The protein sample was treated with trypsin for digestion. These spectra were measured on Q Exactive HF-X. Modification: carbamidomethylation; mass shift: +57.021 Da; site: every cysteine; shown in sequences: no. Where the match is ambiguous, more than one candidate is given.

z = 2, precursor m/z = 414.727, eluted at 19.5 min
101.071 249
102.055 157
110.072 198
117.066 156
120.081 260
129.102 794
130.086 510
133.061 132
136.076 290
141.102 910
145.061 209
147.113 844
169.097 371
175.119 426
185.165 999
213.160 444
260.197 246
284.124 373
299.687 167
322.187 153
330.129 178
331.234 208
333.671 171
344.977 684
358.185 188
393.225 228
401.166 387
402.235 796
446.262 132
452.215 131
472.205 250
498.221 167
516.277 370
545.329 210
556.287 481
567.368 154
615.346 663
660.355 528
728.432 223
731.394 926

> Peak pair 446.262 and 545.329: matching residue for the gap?
The interval measures 99.067 and matches valine (V), residue mass 99.068.

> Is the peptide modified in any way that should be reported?
Modifications to report: none.

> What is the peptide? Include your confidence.
PADVDALK
Assignment confidence: 0.99

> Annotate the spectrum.
129.102 is y1-H2O; 130.086 is y1-NH3; 141.102 is a2; 147.113 is y1; 169.097 is b2; 260.197 is y2; 284.124 is b3; 330.129 is int. DVD; 331.234 is y3; 401.166 is int. ADVD; 446.262 is y4; 498.221 is b5; 545.329 is y5; 660.355 is y6; 731.394 is y7